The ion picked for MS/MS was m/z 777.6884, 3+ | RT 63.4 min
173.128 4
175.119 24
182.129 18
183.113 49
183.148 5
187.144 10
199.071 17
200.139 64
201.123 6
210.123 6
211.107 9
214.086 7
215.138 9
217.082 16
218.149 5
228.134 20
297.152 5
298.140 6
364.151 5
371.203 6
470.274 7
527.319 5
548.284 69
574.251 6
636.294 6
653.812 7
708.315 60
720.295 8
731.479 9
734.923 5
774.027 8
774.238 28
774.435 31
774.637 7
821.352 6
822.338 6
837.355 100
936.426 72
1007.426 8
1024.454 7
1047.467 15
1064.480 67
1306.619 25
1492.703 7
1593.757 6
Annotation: {"y1 +R": 175.119, "y4 +PFE": 548.284, "y5 +C(+57.02)": 708.315, "y6 +E": 837.355, "y7 +V": 936.426, "y8 +Q": 1064.480, "y9 +K(+114.04)": 1306.619, "y9^2": 653.812, "y10 +W": 1492.703, "y11 +T": 1593.757, "b2 +QV": 228.134, "y8-NH3": 1047.467, "b2-H2O": 210.123, "b2-NH3": 211.107, "b3-H2O": 297.152, "b3-NH3": 298.140, "b5-NH3": 574.251, "b6-H2O": 720.295, "b7-H2O": 821.352, "b7-NH3": 822.338, "b8-H2O": 1007.426, "a2": 200.139, "int. SE-H2O": 199.071, "int. SE": 217.082, "int. SEF": 364.151, "int. K(+114.04)Q": 371.203, "int. K(+114.04)QV": 470.274}
Suggested sequence: QVSEFM(+15.99)TWK(+114.04)QVEC(+57.02)PFER
ID confidence: almost certain, 99%
Theoretical neutral mass: 2330.0460 Da
Precursor mass error: -1.1 ppm
Bonds covered: 10 of 16
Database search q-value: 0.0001
Source protein: Ras-GEF domain-containing family member 1B (Rasgef1b, Q8JZL7)
Location: 408-424
Organism: Mus musculus
Neutral mass: 2330.043 Da
Order not fixed by the main ion series: Q1-V2, S3-M6, P14-E16

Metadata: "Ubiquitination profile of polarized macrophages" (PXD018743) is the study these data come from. Biological source: Mus musculus. Experimental condition: material: macrophages; treatment: lipopolysaccharide; extract: K-ε-GG ubiquitin remnant peptide enrichment. Protein digestion was performed with trypsin. MS/MS on Q Exactive, fragmentation by HCD.